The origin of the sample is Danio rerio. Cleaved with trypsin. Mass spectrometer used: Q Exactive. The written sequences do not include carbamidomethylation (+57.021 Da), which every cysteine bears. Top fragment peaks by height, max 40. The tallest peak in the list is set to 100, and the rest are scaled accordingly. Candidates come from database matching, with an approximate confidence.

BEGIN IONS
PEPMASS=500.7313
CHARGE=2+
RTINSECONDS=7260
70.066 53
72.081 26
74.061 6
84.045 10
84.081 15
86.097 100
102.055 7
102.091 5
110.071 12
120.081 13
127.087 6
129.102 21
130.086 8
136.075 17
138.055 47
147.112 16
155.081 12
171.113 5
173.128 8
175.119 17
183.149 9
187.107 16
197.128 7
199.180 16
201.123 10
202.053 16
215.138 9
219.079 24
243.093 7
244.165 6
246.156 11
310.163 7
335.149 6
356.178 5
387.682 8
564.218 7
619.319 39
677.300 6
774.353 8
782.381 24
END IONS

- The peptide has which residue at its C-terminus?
  R, that is, arginine.

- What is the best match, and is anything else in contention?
  AM[Oxidation]YPFEAR
Estimated probability: 99%

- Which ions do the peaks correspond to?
  P immonium 70.066, E-H2O immonium 84.045, E immonium 102.055, F immonium 120.081, Y immonium 136.075, b2-CH4SO 155.081, y1 175.119, b2 219.079, y2 246.156, y5(2+) 310.163, y5 619.319, y6 782.381